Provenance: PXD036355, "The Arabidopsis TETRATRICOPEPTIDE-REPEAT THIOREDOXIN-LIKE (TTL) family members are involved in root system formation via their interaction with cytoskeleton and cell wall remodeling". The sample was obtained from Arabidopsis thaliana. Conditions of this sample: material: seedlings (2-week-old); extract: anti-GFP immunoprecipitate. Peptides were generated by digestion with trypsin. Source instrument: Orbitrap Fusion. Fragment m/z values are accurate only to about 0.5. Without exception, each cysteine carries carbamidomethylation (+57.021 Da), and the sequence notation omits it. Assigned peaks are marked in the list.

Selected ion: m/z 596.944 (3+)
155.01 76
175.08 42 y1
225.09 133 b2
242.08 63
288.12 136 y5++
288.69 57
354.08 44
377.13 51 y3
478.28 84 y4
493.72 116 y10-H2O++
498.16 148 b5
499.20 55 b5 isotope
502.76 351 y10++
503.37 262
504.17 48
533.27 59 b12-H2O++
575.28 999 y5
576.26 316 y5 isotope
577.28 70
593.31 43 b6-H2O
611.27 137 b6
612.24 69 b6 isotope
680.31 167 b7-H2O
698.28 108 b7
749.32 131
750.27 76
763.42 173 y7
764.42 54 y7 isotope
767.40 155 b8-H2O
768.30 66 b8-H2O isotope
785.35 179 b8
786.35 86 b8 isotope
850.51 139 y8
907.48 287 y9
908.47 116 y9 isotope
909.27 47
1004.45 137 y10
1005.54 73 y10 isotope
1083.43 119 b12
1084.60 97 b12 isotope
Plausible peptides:
- SHSGELSSPGSGMPTTTR 0.99
Modified residues: none; Molecular formula: C71H117N23O29S; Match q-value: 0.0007; Precursor neutral mass: 1787.810 Da; Order not fixed by the main ion series: S1-H2, S3-E5